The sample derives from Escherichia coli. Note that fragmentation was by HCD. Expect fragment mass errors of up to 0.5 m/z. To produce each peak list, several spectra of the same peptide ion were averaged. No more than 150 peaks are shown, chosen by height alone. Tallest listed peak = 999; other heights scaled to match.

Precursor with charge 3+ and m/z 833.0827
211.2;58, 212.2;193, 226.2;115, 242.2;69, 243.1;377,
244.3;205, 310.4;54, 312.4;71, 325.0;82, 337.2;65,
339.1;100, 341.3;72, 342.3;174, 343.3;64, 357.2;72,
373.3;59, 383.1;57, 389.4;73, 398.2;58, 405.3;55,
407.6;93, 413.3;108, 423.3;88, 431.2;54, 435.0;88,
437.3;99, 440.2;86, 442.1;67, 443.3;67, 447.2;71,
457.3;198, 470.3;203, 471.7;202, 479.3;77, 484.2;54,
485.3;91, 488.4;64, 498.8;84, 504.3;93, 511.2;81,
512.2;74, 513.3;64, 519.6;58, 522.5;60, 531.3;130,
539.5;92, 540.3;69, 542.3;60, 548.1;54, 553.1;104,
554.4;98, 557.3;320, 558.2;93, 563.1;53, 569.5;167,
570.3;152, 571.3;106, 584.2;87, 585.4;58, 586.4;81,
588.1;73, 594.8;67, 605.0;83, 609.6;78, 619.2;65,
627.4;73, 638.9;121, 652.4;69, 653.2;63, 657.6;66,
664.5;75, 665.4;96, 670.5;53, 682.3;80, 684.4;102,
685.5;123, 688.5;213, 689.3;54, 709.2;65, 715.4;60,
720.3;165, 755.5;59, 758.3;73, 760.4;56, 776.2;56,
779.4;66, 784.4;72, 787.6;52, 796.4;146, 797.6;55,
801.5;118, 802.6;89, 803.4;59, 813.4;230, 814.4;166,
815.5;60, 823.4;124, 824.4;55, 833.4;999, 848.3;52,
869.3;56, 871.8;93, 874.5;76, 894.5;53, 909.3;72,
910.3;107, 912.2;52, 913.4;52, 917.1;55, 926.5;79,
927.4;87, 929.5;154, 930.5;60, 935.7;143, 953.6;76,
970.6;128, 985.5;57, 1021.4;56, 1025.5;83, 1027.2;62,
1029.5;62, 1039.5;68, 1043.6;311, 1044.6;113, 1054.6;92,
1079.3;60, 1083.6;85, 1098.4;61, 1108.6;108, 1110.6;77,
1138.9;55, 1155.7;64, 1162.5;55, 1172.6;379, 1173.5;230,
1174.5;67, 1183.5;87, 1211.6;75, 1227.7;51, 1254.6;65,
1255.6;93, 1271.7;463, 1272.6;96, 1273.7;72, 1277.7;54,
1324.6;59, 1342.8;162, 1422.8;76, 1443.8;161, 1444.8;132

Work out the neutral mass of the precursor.
Multiplying (m/z − 1.00728) by 3 gives a neutral mass of 2496.226 Da.

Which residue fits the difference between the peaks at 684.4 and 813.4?
The residue matching the gap of 129.0 is glutamate (E), residue mass 129.0.

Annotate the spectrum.
682.3 [y6] | 801.5 [y7 +L(+6)] | 929.5 [y8 +Q] | 1043.6 [y9 +N] | 1172.6 [y10 +E] | 1271.7 [y11 +V] | 1342.8 [y12 +A] | 1443.8 [y13 +T] | 1021.4 [y18(2+)] | 243.1 [b2 +NQ] | 342.3 [b3 +V] | 457.3 [b4 +D] | 684.4 [b6 +IN] | 813.4 [b7 +E] | 926.5 [b8 +I] | 1054.6 [b9 +Q] | 226.2 [b2-NH3] | 440.2 [b4-NH3] | 796.4 [b7-NH3] | 930.5 [y8 isotope] | 1044.6 [y9 isotope] | 1173.5 [y10 isotope] | 1272.6 [y11 isotope] | 1444.8 [y13 isotope]

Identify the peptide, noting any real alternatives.
* NQVDINEIQTAVENQL(+6)MSGPYK (almost certain, 99%)

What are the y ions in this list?
y6, y7, y8, y9, y10, y11, y12, y13 and y18.

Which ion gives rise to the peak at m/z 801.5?
The ion observed at m/z 801.5 is y7. It represents the last 7 residues (LMSGPYK), charge 1+.